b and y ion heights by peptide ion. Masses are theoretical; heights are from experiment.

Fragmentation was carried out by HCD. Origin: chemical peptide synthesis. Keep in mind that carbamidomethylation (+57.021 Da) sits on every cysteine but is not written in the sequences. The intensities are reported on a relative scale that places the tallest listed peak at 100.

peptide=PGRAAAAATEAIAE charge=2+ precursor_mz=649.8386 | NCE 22
148.060: 4 y1
219.098: 16 y2
311.183: 1 b3
332.182: 5 y3
333.688: 1 b8 2+
382.220: 1 b4
384.212: 1 b9 2+
403.219: 2 y4
448.733: 14 b10 2+
453.257: 1 b5
484.251: 100 b11 2+
524.294: 2 b6
540.793: 64 b12 2+
576.312: 39 b13 2+
595.331: 2 b7
633.309: 1 y6
666.368: 3 b8
704.346: 1 y7
767.416: 2 b9
775.383: 1 y8
896.458: 3 b10
967.496: 13 b11
1080.580: 7 b12
1151.617: 1 b13

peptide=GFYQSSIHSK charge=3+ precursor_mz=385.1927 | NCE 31
147.113: 15 y1
186.106: 2 y3 2+
205.097: 16 b2
234.145: 36 y2
286.164: 8 y5 2+
329.680: 10 y6 2+
371.204: 63 y3
475.241: 6 y8 2+
484.288: 11 y4
571.320: 19 y5
658.352: 100 y6
786.410: 14 y7

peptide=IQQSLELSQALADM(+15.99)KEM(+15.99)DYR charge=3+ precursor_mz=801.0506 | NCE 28
175.119: 4 y1
242.150: 100 b2
338.182: 59 y2
370.208: 23 b3
453.209: 2 y3
457.241: 9 b4
502.712: 5 y7 2+
560.226: 2 y8 2+
570.325: 3 b5
595.744: 4 y9 2+
600.245: 3 y4
652.286: 5 y10 2+
687.805: 7 y11 2+
699.367: 5 b6
729.287: 4 y5
751.834: 6 y12 2+
795.350: 38 y13 2+
812.451: 2 b7
851.892: 33 y14 2+
916.414: 38 y15 2+
972.956: 24 y16 2+
1004.418: 6 y7
1016.472: 57 y17 2+
1080.501: 93 y18 2+
1098.579: 2 b10
1119.445: 7 y8
1144.530: 2 y19 2+
1190.482: 9 y9
1303.566: 5 y10
1374.603: 4 y11
1502.661: 2 y12
1589.693: 3 y13

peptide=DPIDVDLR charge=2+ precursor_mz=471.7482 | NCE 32
175.119: 11 y1
213.087: 32 b2
288.203: 100 y2
309.166: 1 y5 2+
326.171: 12 b3
365.708: 1 y6 2+
403.230: 15 y3
414.235: 15 y7 2+
441.198: 9 b4
502.298: 24 y4
540.266: 5 b5
617.325: 91 y5
655.293: 1 b6
730.409: 42 y6
827.462: 1 y7